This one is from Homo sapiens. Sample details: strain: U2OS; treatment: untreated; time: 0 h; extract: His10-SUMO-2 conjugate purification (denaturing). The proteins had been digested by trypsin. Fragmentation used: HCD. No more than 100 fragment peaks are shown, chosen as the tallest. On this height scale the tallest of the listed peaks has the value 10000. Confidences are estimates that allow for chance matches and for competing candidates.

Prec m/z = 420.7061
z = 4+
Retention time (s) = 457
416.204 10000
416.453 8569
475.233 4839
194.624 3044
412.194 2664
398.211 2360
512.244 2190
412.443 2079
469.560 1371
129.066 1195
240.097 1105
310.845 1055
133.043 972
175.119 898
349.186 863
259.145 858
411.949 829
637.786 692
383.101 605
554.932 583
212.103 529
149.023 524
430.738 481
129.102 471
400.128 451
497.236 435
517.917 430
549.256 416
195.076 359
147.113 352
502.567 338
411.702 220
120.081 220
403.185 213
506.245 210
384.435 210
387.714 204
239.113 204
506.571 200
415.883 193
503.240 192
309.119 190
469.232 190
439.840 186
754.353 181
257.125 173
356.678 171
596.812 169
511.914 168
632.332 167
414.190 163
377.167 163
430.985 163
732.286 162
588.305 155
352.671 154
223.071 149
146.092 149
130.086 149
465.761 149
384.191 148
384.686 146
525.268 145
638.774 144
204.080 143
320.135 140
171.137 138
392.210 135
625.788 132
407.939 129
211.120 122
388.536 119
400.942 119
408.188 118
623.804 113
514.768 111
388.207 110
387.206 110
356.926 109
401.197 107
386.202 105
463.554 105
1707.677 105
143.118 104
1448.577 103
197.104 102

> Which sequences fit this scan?
QQC[Carbamidomethyl]AFDRKEEGRR, very high, 99%

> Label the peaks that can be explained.
120.081 -> F immonium; 130.086 -> y3^3; 133.043 -> C(cam) immonium; 175.119 -> y1; 194.624 -> y3^2; 239.113 -> b2-18; 240.097 -> b2-17; 257.125 -> b2; 259.145 -> y4^2; 310.845 -> y7^3; 349.186 -> y8^3; 356.678 -> y11^4; 356.926 -> y11^4+i; 387.714 -> y6^2; 398.211 -> y9^3; 400.128 -> b3-17; 416.204 -> precursor-18^4; 416.453 -> precursor-17^4; 465.761 -> y7^2; 475.233 -> y11^3; 502.567 -> b12^3; 514.768 -> y8-17^2; 517.917 -> y12^3; 588.305 -> y9-17^2; 596.812 -> y9^2; 632.332 -> y10^2; 637.786 -> b10-18^2